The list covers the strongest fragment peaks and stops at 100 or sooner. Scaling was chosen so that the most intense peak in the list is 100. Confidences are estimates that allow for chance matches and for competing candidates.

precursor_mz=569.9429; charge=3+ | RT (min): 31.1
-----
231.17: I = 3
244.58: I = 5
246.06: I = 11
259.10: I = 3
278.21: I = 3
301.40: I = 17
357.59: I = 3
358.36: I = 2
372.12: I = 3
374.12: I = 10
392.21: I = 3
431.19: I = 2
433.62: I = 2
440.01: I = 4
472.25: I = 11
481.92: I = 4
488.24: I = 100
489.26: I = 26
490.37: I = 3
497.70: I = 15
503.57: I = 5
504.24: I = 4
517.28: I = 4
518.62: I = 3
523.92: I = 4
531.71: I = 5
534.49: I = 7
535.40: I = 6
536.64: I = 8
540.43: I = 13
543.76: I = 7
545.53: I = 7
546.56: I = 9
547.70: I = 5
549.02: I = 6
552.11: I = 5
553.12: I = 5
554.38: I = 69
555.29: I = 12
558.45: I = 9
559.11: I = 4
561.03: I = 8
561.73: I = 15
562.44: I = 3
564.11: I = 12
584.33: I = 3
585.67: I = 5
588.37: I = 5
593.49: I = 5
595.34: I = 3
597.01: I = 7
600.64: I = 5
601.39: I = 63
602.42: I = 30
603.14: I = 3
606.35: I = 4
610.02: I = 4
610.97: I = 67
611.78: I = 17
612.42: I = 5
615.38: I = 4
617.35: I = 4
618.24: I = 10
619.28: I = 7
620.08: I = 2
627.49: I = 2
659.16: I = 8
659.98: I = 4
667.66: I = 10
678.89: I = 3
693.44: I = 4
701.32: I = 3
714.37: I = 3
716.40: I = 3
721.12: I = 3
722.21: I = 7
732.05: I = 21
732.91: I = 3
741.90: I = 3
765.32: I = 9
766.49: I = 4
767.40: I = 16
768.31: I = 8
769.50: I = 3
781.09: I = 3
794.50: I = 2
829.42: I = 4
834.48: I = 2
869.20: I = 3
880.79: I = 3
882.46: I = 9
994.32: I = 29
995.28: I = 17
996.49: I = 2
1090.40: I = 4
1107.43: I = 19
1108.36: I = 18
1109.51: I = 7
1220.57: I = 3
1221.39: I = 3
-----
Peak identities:
246.06: y2
488.24: y4
601.39: y5
301.40: y5^2
714.37: y6
829.42: y7
472.25: y8^2
278.21: b2
392.21: b3
618.24: b5
765.32: b6
994.32: b8
497.70: b8^2
1107.43: b9
554.38: b9^2
1220.57: b10
610.97: b10^2
667.66: b11^2
732.05: b12^2
767.40: b13^2
584.33: y5-NH3
374.12: y3 or b3-H2O
659.16: y11^2 or b11-H2O^2
564.11: precursor-H2O^3
602.42: y5 M+1
766.49: b6 M+1
995.28: b8 M+1
Leading candidate: YNNPEFNDLINQAR - 99%
Molecular formula: C74H110N22O25; Calculated mass: 1706.8012 Da; Share of listed intensity explained: 59%; Bond coverage: 11 of 13; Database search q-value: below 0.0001; Order taken from the database: Y1-N2, P4-E5

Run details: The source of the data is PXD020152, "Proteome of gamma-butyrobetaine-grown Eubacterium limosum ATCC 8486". In terms of species, the sample is from Eubacterium limosum. Sample conditions: strain: ATCC 8486; genome: CP019962.1; material: cells; treatment: gamma-butyrobetaine as growth substrate; dose: 50 mM; medium: defined anaerobic low salt medium. The digesting enzyme was trypsin. Instrument of acquisition: Orbitrap Fusion. Fragment tolerance: 0.5 m/z.